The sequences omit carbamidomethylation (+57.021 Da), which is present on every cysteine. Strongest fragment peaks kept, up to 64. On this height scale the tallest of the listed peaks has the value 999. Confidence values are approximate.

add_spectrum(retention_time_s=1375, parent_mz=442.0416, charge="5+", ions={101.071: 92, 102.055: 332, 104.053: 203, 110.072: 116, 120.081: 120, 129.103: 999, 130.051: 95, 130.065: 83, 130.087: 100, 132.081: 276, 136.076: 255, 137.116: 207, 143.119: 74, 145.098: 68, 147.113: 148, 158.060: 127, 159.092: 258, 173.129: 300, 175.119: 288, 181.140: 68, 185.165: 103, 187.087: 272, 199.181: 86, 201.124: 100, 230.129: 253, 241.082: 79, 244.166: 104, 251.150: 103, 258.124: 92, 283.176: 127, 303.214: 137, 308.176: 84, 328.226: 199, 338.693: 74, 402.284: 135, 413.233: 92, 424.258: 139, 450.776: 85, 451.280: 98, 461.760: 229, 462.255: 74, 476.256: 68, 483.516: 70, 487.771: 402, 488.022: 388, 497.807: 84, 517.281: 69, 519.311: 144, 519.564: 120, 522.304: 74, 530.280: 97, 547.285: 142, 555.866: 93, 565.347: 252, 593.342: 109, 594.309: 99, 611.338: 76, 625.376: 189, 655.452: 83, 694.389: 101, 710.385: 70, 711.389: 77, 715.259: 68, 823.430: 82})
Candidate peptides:
1. AWGGKKENLKAAQEEYVKR via the M+1 peak [85%]
2. something else [15%]
Molecular formula: C98H157N29O29
Monoisotopic mass: 2204.1702 Da
Bond coverage: 9 of 18
Protein's organism: Homo sapiens
Observed mass: 2205.172 Da (M+1 peak)
Peak assignments: 101.071 [immonium Q] | 102.055 [immonium E] | 136.076 [immonium Y] | 159.092 [immonium W] | 175.119 [y1+] | 230.129 [a2+] | 258.124 [b2+] | 283.176 [y4++] | 303.214 [y2+] | 338.693 [y5-H2O++] | 402.284 [y3+] | 547.285 [y9++] | 565.347 [y4+] | 611.338 [y10++] | 694.389 [y5+] | 823.430 [y6+]

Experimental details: Derived from Homo sapiens. The sample: material: cell lysate; method: SILAC, Q Exactive; silac pair: MCF-10A vs MCF-7. Peptides were generated by digestion with trypsin. Ion dissociation was performed by HCD.